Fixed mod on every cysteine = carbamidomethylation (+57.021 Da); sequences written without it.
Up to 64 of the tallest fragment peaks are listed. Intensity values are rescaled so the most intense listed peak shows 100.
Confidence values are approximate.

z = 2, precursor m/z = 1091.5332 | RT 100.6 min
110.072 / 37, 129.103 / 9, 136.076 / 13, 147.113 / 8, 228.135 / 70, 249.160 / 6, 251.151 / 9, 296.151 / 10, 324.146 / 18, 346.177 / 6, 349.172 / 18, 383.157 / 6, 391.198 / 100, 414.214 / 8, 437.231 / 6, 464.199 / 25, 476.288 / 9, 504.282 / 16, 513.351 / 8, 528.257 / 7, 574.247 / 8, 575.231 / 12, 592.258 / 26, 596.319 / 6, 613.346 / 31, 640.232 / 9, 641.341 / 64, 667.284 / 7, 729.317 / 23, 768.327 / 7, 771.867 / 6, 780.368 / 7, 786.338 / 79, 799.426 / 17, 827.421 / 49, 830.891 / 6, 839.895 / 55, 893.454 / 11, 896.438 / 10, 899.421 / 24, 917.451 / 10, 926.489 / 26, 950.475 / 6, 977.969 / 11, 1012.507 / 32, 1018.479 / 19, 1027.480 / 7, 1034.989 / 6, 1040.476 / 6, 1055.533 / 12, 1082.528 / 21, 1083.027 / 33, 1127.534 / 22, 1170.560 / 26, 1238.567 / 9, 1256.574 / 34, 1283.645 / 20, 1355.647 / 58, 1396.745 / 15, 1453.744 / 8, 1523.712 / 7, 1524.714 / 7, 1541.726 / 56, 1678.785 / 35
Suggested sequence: LNYIHWVEDLIGHQDSDK (99%)
Mods: none | Error: +1.3 ppm | Explained intensity: 92% | Bond coverage: 16 of 17 | From protein: RNA N(6)-adenosine-methyltransferase METTL16 (METTL16, Q86W50) | Protein positions: 83-100 | Organism: Homo sapiens | Observed mass: 2181.052 Da
Matched peaks:
110.072 / 37 [immonium H], 129.103 / 9 [y1-H2O], 136.076 / 13 [immonium Y], 147.113 / 8 [y1], 228.135 / 70 [b2], 249.160 / 6 [?], 251.151 / 9 [internal IH], 296.151 / 10 [internal HW-CO], 324.146 / 18 [internal HW], 346.177 / 6 [?], 349.172 / 18 [y3], 383.157 / 6 [?], 391.198 / 100 [b3], 414.214 / 8 [internal YIH], 437.231 / 6 [internal IHW], 464.199 / 25 [y4], 476.288 / 9 [a4], 504.282 / 16 [b4], 513.351 / 8 [?], 528.257 / 7 [internal NYIH], 574.247 / 8 [y5-H2O], 575.231 / 12 [y5-NH3], 592.258 / 26 [y5], 596.319 / 6 [?], 613.346 / 31 [a5], 640.232 / 9 [?], 641.341 / 64 [b5], 667.284 / 7 [?], 729.317 / 23 [y6], 768.327 / 7 [y7-H2O], 771.867 / 6 [?], 780.368 / 7 [?], 786.338 / 79 [y7], 799.426 / 17 [a6], 827.421 / 49 [b6], 830.891 / 6 [y14-H2O++], 839.895 / 55 [y14++], 893.454 / 11 [?], 896.438 / 10 [y15++], 899.421 / 24 [y8], 917.451 / 10 [b15++], 926.489 / 26 [b7], 950.475 / 6 [?], 977.969 / 11 [y16++], 1012.507 / 32 [y9], 1018.479 / 19 [b17++], 1027.480 / 7 [?], 1034.989 / 6 [y17++], 1040.476 / 6 [?], 1055.533 / 12 [b8], 1082.528 / 21 [prec-H2O++], 1083.027 / 33 [prec-NH3++], 1127.534 / 22 [y10], 1170.560 / 26 [b9], 1238.567 / 9 [y11-H2O], 1256.574 / 34 [y11], 1283.645 / 20 [b10], 1355.647 / 58 [y12], 1396.745 / 15 [?], 1453.744 / 8 [b12], 1523.712 / 7 [y13-H2O], 1524.714 / 7 [y13-H2O isotope], 1541.726 / 56 [y13], 1678.785 / 35 [y14]

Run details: Biological source: Homo sapiens. Conditions of this sample: material: bladder tissue; method: LC-MS/MS, Q Exactive HF. The enzyme used for digestion was trypsin. The method of fragmentation was HCD.